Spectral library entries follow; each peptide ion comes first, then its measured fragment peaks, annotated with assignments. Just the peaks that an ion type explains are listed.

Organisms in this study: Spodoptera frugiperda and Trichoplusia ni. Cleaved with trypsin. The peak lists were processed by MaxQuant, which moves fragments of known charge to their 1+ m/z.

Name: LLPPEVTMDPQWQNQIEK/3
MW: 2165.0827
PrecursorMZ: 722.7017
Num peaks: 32
129.102 7 y1-H2O
130.087 5 y1-NH3
147.113 17 y1
159.092 54 Imm-W
195.113 4 PP internal
198.125 3 PQ-CO internal
199.181 22 a2
226.120 26 PQ internal
227.102 7 PE internal
227.175 6 b2
243.109 7 QN internal
258.145 7 y2-H2O
276.156 14 y2
324.154 17 PPE internal
326.172 5 PEV internal
389.243 7 y3
423.224 24 PPEV internal
473.246 12 y7++
517.298 4 y4
524.274 12 PPEVT internal
540.255 5 PQWQ internal
631.339 37 y5
655.311 17 PPEVTM internal
673.291 13 PEVTMD internal
742.376 18 y6-NH3
759.402 54 y6
782.355 6 PQWQNQ internal
945.478 100 y7
1056.507 6 y8-NH3
1153.563 11 y9-NH3
1170.591 81 y9
1939.937 43 y16
Probability correct: 0.99

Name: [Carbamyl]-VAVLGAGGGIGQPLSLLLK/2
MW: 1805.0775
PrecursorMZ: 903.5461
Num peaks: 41
129.102 1 y1-H2O
143.082 11 b1
143.118 2 AV-CO internal
147.113 5 y1
171.112 6 AV internal
186.087 2 GQ internal
201.124 2 LS internal
211.145 1 PL internal
214.119 75 b2
260.196 9 y2
270.182 3 VLG internal
280.165 2 PLS-H2O internal
285.157 4 GGGI internal
285.193 18 a3
298.176 7 PLS internal
313.187 100 b3
341.218 5 AVLG internal
356.195 2 GIGQ internal
373.279 9 y3
411.262 5 PLSL internal
426.272 32 b4
483.293 32 b5
486.366 8 y4
524.346 9 PLSLL internal
554.332 11 b6
573.396 12 y5
611.351 6 b7
668.377 6 b8
725.394 6 b9
747.459 3 y16++
783.535 58 y7
894.567 6 y8-NH3
911.586 5 y8
968.614 56 y9
1081.700 8 y10
1138.719 18 y11
1195.740 28 y12
1252.766 50 y13
1323.792 9 y14
1380.816 63 y15
1493.920 21 y16
Probability correct: 0.90

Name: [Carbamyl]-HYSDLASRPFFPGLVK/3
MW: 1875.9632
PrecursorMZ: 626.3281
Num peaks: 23
129.103 15 y1-H2O
130.087 16 y1-NH3
136.076 5 Imm-Y
147.113 32 y1
153.077 28 a1
155.082 5 PG internal
181.072 27 b1
246.182 20 y2
268.166 6 PGL internal
344.135 8 b2
513.340 15 y5
904.532 11 y8
1147.665 5 y10
1200.545 6 b10-NH3
1218.710 8 y11
1331.786 26 y12
1347.615 25 b11-NH3
1446.817 26 y13
1501.688 39 b13-NH3
1518.720 9 b13
1533.846 68 y14
1614.774 9 b14-NH3
1696.909 100 y15
Probability correct: 0.85